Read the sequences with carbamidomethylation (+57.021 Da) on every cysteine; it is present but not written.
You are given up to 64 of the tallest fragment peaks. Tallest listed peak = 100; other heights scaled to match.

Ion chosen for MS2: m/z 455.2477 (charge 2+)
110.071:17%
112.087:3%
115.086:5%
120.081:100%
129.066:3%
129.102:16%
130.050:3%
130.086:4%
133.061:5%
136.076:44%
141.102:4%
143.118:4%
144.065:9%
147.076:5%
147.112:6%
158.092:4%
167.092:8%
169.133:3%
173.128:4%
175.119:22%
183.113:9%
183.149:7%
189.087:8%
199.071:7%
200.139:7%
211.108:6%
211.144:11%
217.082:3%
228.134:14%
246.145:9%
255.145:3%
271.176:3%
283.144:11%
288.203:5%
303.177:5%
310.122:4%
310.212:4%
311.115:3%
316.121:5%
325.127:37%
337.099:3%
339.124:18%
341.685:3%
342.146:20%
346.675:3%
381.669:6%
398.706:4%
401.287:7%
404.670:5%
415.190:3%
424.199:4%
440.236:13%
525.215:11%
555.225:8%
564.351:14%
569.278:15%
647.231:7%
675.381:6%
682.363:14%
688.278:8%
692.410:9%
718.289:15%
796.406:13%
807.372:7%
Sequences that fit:
#1 LNLEHQR | 0.99
Modified residues: none | Calculated monoisotopic mass: 908.4828 Da | Precursor error: -2.2 ppm | Explained intensity: 22% | Bonds covered: 6 of 6 | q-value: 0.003 | From protein: Neutral alpha-glucosidase AB (GANAB, F1N6Y1) | Location: 176-182 | Species: Bos taurus | Observed mass: 908.481 Da | Termini: one end was not made by the enzyme | Order not shown by the fragments: none
Labelled peaks:
mz,ion
110.071,imm(H)
112.087,imm(R-NH3)
158.092,y1-NH3
175.119,y1
200.139,a2
211.108,b2-NH3
228.134,b2
303.177,y2
341.685,y5(2+)
398.706,y6(2+)
440.236,y3
569.278,y4
682.363,y5
796.406,y6

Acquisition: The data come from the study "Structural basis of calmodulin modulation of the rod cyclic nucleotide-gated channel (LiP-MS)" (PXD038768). Species sampled: Bos taurus. Recorded for this sample: material: rod outer segment membranes. The protease here was trypsin. Fragmentation by HCD; spectra measured on Orbitrap Exploris 480.